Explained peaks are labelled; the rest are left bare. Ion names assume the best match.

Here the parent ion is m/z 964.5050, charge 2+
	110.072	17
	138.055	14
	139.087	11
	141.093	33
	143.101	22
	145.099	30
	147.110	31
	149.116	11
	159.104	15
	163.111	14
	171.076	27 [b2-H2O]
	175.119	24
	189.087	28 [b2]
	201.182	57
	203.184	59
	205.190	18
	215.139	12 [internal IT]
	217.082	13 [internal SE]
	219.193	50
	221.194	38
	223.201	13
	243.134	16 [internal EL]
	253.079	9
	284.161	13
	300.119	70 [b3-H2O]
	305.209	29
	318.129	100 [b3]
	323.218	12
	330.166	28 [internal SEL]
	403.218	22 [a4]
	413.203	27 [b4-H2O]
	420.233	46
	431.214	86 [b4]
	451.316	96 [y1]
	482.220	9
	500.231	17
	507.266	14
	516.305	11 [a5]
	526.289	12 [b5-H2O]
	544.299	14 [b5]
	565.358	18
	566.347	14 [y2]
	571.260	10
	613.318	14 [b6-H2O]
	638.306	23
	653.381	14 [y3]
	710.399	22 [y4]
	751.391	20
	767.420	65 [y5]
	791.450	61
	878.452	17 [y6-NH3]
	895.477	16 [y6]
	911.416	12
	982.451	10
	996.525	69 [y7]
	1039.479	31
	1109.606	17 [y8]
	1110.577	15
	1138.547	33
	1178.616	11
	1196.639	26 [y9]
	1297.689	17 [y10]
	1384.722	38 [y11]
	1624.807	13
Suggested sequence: TSELISTSITQGGSDK[+304.2054] 0.99
Modified residues: an iTRAQ 8-plex tag on K16 | Precursor error: -5.1 ppm | Explained intensity: 51% | Backbone bonds with an ion: 14 of 15 | Neutral mass: 1926.995 Da | Order taken from the database: T1-S2

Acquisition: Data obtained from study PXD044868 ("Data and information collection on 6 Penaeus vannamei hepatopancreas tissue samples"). organism=Penaeus vannamei. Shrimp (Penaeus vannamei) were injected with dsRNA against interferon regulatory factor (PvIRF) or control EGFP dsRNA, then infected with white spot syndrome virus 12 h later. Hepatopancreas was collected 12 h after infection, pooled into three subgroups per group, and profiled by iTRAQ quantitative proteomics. Enzyme: trypsin. The measurements were made on Q Exactive HF.